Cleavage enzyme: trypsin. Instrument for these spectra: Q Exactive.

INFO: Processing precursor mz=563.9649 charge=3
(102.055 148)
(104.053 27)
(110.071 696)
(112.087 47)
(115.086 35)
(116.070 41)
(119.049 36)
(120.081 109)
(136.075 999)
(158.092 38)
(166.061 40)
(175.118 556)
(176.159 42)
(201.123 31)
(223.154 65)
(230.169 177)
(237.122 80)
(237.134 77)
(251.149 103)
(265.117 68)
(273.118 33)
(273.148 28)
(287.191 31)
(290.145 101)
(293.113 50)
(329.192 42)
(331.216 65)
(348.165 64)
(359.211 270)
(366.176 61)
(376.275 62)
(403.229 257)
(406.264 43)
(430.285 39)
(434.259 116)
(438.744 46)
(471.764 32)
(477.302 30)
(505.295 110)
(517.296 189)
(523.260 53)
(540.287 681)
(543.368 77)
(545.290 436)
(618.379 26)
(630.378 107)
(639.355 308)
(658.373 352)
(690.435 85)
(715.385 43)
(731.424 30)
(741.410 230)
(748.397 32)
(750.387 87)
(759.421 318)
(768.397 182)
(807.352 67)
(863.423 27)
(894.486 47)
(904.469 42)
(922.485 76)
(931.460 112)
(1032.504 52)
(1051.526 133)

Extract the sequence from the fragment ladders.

Precursor m/z = 563.9649, charge = 3+, neutral mass = 1688.873 Da.

y series, C-terminal end first, starting from the mass of water plus a proton (19.018):
y1 175.118: +156.100 = R
y2 290.145: +115.027 = D
y3 403.229: +113.084 = L/I
y4 540.287: +137.058 = H
y5 639.355: +99.068 = V
y6 768.397: +129.042 = E
y7 931.460: +163.063 = Y
y8 1032.504: +101.044 = T
MH+ minus the last y ion: 657.38 = an unread stretch

Series: b; read from: N-terminus; start: a proton (1.007):
b1 359.211: +358.204 = E with the terminal +229.16
b2 545.290: +186.079 = W
b3 658.373: +113.083 = L/I
b4 759.421: +101.048 = T
b5 922.485: +163.064 = Y
b6 1051.526: +129.041 = E

With a calculated mass of 1688.873 Da, (+229.16)-EWLTYEVHLDR is the matched peptide. The steps do not tell L from I, so the letters chosen there are not shown by the ladders.

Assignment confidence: very high, 99%
Marked peaks: 102.055 -> immonium E, 110.071 -> immonium H, 112.087 -> immonium R-NH3, 136.075 -> immonium Y, 158.092 -> y1-NH3, 175.118 -> y1, 223.154 -> internal HL-CO, 230.169 -> cleaved tag, 237.122 -> internal TY-CO, 237.134 -> internal VH, 251.149 -> internal HL, 265.117 -> internal TY, 273.118 -> y2-NH3, 290.145 -> y2, 293.113 -> internal YE, 331.216 -> a1, 348.165 -> internal EVH-H2O, 359.211 -> b1, 366.176 -> internal EVH, 403.229 -> y3, 517.296 -> a2, 523.260 -> y4-NH3, 540.287 -> y4, 545.290 -> b2, 630.378 -> a3, 639.355 -> y5, 658.373 -> b3, 731.424 -> a4, 741.410 -> b4-H2O, 750.387 -> y6-H2O, 759.421 -> b4, 768.397 -> y6, 894.486 -> a5, 904.469 -> b5-H2O, 922.485 -> b5, 931.460 -> y7, 1032.504 -> y8, 1051.526 -> b6